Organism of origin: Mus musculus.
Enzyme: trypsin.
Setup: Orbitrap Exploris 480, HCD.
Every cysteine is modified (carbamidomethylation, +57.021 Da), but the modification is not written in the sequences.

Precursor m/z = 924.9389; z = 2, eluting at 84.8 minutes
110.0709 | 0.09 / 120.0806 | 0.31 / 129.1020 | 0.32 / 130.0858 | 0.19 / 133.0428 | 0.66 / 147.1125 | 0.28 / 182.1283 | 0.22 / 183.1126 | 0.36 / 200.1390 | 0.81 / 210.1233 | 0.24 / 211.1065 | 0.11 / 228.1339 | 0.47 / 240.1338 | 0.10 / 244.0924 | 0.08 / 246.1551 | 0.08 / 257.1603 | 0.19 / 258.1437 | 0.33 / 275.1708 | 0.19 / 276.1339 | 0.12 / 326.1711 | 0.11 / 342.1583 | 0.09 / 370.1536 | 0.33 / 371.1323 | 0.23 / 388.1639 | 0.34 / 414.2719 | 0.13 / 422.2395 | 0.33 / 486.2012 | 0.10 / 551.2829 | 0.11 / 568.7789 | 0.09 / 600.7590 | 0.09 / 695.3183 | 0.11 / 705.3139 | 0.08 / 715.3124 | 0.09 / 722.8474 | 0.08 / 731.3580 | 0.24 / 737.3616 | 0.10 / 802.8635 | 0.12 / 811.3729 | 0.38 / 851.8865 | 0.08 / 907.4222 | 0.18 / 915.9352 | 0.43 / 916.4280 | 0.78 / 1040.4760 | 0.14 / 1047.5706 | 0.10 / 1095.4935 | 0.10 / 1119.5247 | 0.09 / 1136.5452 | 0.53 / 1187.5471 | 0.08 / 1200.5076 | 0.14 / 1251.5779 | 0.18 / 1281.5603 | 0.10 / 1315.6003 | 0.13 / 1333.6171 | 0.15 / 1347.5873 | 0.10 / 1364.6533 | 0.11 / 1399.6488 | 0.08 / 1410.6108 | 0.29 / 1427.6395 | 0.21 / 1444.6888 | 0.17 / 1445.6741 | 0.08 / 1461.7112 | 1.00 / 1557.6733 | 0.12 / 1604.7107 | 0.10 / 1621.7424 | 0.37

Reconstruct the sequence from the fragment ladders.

Neutral precursor mass: 1847.863 Da, from m/z 924.9389 at charge 2+.

Starting from water plus a proton (19.018), the y series reads from the C-terminus:
y1 147.1125: +128.0947 = K
y2 275.1708: +128.0583 = Q
y3 422.2395: +147.0687 = F
y4 551.2829: +129.0434 = E
y5 737.3616: +186.0787 = W
y? 1136.5452: +399.1836 = an unassigned stretch
y? 1251.5779: +115.0327 = D
y? 1364.6533: +113.0754 = L/I
y? 1461.7112: +97.0579 = P
y? 1621.7424: +160.0312 = C(+57.02)
From the last y ion to the intact peptide (MH+): 227.13 = a gap that fits A + R, or L/I + N, or Q + V (order open)

b-ion series, N-terminus onward, starting at 1.007 (a proton):
b2 228.1339: +227.1266 = a gap that fits A + R, or L/I + N, or Q + V (order open)
b3 388.1639: +160.0300 = C(+57.02)
b? 1427.6395: +1039.4756 = an unassigned stretch
How far from the last b ion to MH+ minus water? 403.22 = an unassigned stretch

These singly charged ions give only part of the sequence: [gap 227.1266]CPLD[gap 399.1836]WEFQK. Mass does not tell L from I, so L stands for either.

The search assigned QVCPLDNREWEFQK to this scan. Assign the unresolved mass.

227.1266 Da is QV, whose residues add up to 227.127.
399.1836 Da is NRE, whose residues add up to 399.187.
Calculated mass 1847.862 Da; observed 1847.863 Da.

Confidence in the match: high, 99%
Explained peaks: y11 (1461.71), a2 (200.14), prec-NH3++ (916.43), imm. C(cam) (133.04), y8 (1136.55), b2 (228.13), prec-H2O++ (915.94), y12++ (811.37), y12 (1621.74), b3 (388.16), y2-NH3 (258.14), y3 (422.24), b3-H2O (370.15), y1-H2O (129.10), imm. F (120.08), b11-NH3 (1410.61), y1 (147.11), y11++ (731.36), b2-H2O (210.12), b11 (1427.64), y2-H2O (257.16), y1-NH3 (130.09), y2 (275.17), y9 (1251.58), y11-NH3 (1444.69), internal FQ (276.13), b12-NH3 (1557.67), y12-NH3++ (802.86), b2-NH3 (211.11), y4 (551.28), internal PLD (326.17), b6-H2O (695.32), y10 (1364.65), b9-NH3 (1095.49), internal CPLD (486.20), y12-NH3 (1604.71), b10-NH3 (1281.56), y5 (737.36), y8++ (568.78), y8-NH3 (1119.52), b11-H2O++ (705.31), a11 (1399.65), y11-NH3++ (722.85), b13++ (851.89)